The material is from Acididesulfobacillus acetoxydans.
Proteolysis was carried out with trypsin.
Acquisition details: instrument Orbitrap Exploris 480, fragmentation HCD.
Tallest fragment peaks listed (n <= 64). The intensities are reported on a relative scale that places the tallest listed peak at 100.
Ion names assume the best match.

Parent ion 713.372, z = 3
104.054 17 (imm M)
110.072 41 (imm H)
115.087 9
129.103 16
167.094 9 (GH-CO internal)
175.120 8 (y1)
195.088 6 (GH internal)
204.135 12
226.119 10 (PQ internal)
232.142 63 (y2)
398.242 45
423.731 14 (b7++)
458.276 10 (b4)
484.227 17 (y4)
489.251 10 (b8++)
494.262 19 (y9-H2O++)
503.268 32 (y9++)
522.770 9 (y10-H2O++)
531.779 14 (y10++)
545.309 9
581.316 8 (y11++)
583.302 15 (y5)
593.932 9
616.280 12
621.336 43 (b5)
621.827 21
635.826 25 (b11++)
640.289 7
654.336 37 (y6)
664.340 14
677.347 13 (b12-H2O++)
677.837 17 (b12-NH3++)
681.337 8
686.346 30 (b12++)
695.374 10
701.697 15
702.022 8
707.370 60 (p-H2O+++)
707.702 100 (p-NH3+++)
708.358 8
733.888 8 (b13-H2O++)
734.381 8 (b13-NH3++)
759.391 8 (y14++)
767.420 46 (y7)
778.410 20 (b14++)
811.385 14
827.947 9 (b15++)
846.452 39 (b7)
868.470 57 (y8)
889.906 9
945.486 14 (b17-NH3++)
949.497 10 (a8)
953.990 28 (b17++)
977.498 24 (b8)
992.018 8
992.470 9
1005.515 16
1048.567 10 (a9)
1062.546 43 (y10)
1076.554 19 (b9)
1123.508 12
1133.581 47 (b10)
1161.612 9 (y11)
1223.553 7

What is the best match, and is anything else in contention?
RSTIYPQMVGHTIAVHDGR
Confidence in the match: near certain, 99%
Could also be: nothing close

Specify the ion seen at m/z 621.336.
The ion observed at m/z 621.336 is b5. It represents the first 5 residues (RSTIY), charge 1+.

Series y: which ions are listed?
y1, y2, y4, y5, y6, y7, y8, y9, y10, y11 and y14.

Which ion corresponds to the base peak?
The identity of the m/z 707.702 peak is p-NH3+++: the whole peptide after loss of ammonia.